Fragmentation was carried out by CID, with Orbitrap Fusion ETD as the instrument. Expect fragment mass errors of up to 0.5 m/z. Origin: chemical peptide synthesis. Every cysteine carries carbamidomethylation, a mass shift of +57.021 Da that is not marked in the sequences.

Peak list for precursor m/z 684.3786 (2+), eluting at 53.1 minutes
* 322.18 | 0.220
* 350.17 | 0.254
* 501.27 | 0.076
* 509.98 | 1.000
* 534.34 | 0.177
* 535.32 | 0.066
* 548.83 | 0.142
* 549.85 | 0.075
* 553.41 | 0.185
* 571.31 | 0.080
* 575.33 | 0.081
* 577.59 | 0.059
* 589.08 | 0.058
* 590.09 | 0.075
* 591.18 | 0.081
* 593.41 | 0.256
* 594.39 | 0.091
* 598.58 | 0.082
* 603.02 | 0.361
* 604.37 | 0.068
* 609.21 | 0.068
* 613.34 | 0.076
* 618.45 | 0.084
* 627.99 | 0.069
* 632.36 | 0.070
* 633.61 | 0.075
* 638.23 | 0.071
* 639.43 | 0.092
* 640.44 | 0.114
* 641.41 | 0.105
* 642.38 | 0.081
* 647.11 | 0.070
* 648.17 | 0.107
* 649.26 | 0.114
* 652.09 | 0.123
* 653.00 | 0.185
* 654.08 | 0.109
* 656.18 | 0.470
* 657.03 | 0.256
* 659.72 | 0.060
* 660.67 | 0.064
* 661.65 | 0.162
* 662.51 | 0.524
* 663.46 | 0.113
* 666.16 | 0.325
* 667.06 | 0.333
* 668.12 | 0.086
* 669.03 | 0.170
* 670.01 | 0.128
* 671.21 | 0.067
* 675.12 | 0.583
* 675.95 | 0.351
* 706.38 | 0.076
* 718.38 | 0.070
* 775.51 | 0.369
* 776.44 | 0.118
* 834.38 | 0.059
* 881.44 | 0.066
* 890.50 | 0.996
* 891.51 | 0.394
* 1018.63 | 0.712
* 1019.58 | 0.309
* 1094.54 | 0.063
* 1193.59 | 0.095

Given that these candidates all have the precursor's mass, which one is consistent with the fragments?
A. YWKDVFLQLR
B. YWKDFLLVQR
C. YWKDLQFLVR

Select C (YWKDLQFLVR).

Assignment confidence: 99%
Peaks accounted for: 509.98 [y8^2+] | 890.50 [y7] | 1018.63 [y8] | 675.12 [parent-H2O^2+] | 662.51 [y5] | 891.51 [y7 isotope] | 775.51 [y6] | 603.02 [y9^2+] | 1019.58 [y8 isotope] | 593.41 [b4] | 350.17 [b2] | 322.18 [a2] | 534.34 [y4] | 776.44 [y6 isotope] | 663.46 [y5 isotope] | 1193.59 [b9] | 594.39 [b4 isotope] | 575.33 [b4-H2O] | 706.38 [b5] | 535.32 [y4 isotope] | 1094.54 [b8] | 834.38 [b6]